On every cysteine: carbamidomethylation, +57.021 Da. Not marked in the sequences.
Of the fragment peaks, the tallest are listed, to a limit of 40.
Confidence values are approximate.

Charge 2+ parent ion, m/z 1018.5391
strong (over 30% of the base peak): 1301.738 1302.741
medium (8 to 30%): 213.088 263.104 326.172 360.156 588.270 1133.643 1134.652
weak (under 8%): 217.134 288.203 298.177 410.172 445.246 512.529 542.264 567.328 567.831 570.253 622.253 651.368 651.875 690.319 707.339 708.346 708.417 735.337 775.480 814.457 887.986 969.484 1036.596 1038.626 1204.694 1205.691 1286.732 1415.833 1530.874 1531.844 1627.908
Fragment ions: 263.104 [b2]; 288.203 [y2]; 326.172 [PDI internal]; 360.156 [DFP internal]; 410.172 [b3]; 567.328 [y10²⁺]; 622.253 [b5]; 651.368 [y12²⁺]; 651.875 [y12²⁺ 13C]; 707.339 [a6]; 735.337 [b6]; 775.480 [y7]; 1036.596 [y9]; 1133.643 [y10]; 1204.694 [y11]; 1205.691 [y11 13C]; 1301.738 [y12]
Matches:
1. FDFPDIPAPFNGVFAILR (secure, 99%)
Chemical formula: C100H142N22O24
Calculated monoisotopic mass: 2035.0567 Da
Precursor error: +3.4 ppm
Intensity explained: 39%
Cleavages seen: 9 of 17
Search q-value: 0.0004
From protein: Phytoene dehydrogenase (PDS, Q6J213)
Residues: 171-188

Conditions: This one is from Chlamydomonas reinhardtii. Proteolysis was carried out with trypsin. Spectra from Orbitrap Exploris 480.